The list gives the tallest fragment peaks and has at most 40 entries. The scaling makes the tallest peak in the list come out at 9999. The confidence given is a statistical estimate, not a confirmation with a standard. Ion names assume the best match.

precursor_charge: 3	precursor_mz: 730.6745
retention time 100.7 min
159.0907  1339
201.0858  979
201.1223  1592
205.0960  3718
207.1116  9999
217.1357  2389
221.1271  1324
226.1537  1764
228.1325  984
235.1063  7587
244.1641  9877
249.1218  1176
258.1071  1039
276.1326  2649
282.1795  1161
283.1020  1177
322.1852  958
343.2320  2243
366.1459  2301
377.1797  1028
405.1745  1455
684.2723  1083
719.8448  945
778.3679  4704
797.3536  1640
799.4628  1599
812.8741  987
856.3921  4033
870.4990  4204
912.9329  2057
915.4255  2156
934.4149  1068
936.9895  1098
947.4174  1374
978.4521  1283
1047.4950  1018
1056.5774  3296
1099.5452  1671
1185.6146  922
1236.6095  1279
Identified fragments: 207.1116: a2, 235.1063: b2, 778.3679: y6, 856.3921: y15 2+, 366.1459: b3, 915.4255: y7, 912.9329: y16 2+, 1099.5452: y9, 201.1223: internal IS, 978.4521: y17 2+, 1236.6095: y10, 258.1071: internal QE, 812.8741: y14 2+, 322.1852: internal HAI, 719.8448: y12 2+
First choice: SFMISADMAHAIHPNYQEK (high, 99%)
Bond coverage: 9 of 18
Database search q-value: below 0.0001
Protein: Aspartyl aminopeptidase (DNPEP, A0A671YWU3)
Protein's organism: Sparus aurata
Neutral mass: 2189.002 Da
Probable second peptide in the scan: FGAEWAQNTIVPK [z=2] - 205.0960: b2, 244.1641: y2, 276.1326: b3, 343.2320: y3, 405.1745: b4, 799.4628: y7, 870.4990: y8, 1056.5774: y9, 1185.6146: y10

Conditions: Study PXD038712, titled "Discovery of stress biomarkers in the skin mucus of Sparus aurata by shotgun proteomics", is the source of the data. Material from Sparus aurata was analysed. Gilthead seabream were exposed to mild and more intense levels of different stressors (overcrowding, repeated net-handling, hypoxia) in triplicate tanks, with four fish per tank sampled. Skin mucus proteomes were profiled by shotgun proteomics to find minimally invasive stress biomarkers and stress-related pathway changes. Recorded for this sample: material: skin mucus; treatment: hypoxia. The protease here was trypsin. Spectrometer: Q Exactive.